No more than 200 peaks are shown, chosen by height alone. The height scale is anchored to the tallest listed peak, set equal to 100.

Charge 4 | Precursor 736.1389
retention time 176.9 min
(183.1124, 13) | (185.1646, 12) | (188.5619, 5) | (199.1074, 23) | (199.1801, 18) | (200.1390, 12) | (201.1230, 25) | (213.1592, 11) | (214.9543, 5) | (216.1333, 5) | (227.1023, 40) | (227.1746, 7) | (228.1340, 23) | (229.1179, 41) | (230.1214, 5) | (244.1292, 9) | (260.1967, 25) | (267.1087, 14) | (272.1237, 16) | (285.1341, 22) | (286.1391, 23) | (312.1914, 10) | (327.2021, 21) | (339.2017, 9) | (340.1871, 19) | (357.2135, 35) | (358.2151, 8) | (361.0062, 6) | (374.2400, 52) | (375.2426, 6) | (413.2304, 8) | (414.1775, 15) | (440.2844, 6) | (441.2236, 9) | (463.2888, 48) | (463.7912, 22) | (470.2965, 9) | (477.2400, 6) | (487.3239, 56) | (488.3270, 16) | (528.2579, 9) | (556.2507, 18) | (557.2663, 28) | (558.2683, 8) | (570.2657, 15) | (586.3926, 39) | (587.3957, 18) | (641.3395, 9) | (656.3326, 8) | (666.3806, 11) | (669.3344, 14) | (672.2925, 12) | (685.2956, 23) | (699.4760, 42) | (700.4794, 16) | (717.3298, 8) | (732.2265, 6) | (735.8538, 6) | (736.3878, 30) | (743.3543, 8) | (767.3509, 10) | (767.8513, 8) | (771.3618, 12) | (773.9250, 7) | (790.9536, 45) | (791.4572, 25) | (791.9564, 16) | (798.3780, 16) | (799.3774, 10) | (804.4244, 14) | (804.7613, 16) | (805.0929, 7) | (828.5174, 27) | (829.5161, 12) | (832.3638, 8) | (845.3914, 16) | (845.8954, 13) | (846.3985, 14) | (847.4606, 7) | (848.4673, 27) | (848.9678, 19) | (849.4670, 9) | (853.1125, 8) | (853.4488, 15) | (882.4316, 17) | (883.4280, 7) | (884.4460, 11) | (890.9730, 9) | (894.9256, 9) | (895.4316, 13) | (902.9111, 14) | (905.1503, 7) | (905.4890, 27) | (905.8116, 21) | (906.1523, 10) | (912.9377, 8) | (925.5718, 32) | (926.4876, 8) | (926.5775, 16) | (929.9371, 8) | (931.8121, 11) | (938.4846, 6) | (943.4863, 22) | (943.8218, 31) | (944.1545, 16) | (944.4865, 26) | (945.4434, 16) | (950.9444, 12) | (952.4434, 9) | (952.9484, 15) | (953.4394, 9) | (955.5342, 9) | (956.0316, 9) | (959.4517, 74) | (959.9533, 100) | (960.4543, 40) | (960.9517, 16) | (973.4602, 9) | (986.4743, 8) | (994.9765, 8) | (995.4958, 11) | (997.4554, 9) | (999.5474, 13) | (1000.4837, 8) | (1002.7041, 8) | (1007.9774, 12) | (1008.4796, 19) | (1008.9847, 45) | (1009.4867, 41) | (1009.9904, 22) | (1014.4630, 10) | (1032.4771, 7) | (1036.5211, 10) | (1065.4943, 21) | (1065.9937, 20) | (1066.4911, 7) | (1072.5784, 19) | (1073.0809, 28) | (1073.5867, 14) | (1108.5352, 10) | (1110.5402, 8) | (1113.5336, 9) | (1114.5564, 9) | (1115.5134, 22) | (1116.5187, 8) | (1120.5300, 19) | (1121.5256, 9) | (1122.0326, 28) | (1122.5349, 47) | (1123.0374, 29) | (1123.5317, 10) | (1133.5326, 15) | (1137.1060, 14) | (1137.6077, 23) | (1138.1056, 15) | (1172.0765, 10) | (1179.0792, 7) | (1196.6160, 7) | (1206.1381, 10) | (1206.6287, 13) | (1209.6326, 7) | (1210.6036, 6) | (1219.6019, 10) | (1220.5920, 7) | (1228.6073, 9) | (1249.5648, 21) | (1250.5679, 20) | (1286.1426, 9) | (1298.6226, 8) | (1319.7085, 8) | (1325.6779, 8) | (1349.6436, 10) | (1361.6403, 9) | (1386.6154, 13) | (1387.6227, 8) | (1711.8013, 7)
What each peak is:
- b17 2+ isotope, 959.9533
- b17 2+, 959.4517
- y4, 487.3239
- y3, 374.2400
- y8 2+, 463.2888
- b20 2+ isotope, 1122.5349
- b18 2+, 1008.9847
- y14 2+, 790.9536
- y6, 699.4760
- b18 2+ isotope, 1009.4867
- b2, 229.1179
- int(PE), 227.1023
- b17 2+ 2nd isotope, 960.4543
- y5, 586.3926
- y3-NH3, 357.2135
- y8, 925.5718
- y25 3+ isotope, 943.8218
- b20 2+ 2nd isotope, 1123.0374
- b20 2+, 1122.0326
- y19 2+ isotope, 1073.0809
- y15 2+, 848.4673
- y7, 828.5174
- y25 3+ 3rd isotope, 944.4865
- y2, 260.1967
- a2, 201.1230
- y14 2+ isotope, 791.4572
- b3, 286.1391
- int(PE-CO), 199.1074
- int(LN), 228.1340
- y20 2+ isotope, 1137.6077
- int(FH), 285.1341
- y25 3+, 943.4863
- b18 2+ 2nd isotope, 1009.9904
- b10-H2O, 1115.5134
- y8 2+ isotope, 463.7912
- int(VLN), 327.2021
- int(PEI), 340.1871
- y15 2+ isotope, 848.9678
- y19 2+, 1072.5784
- y5 isotope, 587.3957
- y4 isotope, 488.3270
- int(DGV), 272.1237
- b8, 945.4434
- y8 isotope, 926.5775
- b7, 798.3780
- y6 isotope, 700.4794
- b17 2+ 3rd isotope, 960.9517
- y14 2+ 2nd isotope, 791.9564
- y25 3+ 2nd isotope, 944.1545
- y20 2+ 2nd isotope, 1138.1056
- int(FHE), 414.1775
- y22 3+ isotope, 853.4488
- b10, 1133.5326
- b6, 669.3344
- y20 2+, 1137.1060
- y19 2+ 2nd isotope, 1073.5867
- int(HE), 267.1087
- int(IV-CO), 185.1646
- b17-NH3 2+, 950.9444
- y7 isotope, 829.5161
- int(LN-CO), 200.1390
- int(IV), 213.1592
- int(PEIVLN), 666.3806
- b7 isotope, 799.3774
- b20 2+ 3rd isotope, 1123.5317
- b9-H2O, 1014.4630
- b22-NH3 2+, 1219.6019
- a6, 641.3395
- b11-H2O, 1228.6073
- b12, 1361.6403
- int(GVFH), 441.2236
- y4-NH3, 470.2965
- y17 2+, 955.5342
- y15 2+ 2nd isotope, 849.4670
- y17 2+ isotope, 956.0316
- y22 3+, 853.1125
- b10-H2O isotope, 1116.5187
- y3-NH3 isotope, 358.2151
- y23-H2O 2+, 1319.7085
- b9, 1032.4771
- y24 3+, 905.1503
- int(IVLN), 440.2844
- y3 isotope, 375.2426
- b2 isotope, 230.1214
Candidate peptides:
- IDGVFHEFSTIDGVREDVPEIVLNLK (99%)
Mods: none; Theoretical neutral mass: 2940.5233 Da; Error: +1.1 ppm; Explained intensity: 64%; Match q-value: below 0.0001; Protein match: DNA-directed RNA polymerase subunit alpha (rpoA, Q8KAJ8); Position in protein: 60-85; Observed mass: 2940.526 Da

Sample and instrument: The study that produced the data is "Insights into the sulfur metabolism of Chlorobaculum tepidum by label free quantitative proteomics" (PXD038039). The analysed material came from Chlorobaculum tepidum TLS. Sample conditions: material: whole cell lysate; time: 20 hours post incubation. Enzymatic digestion was performed using trypsin. Fragment ions were generated by HCD.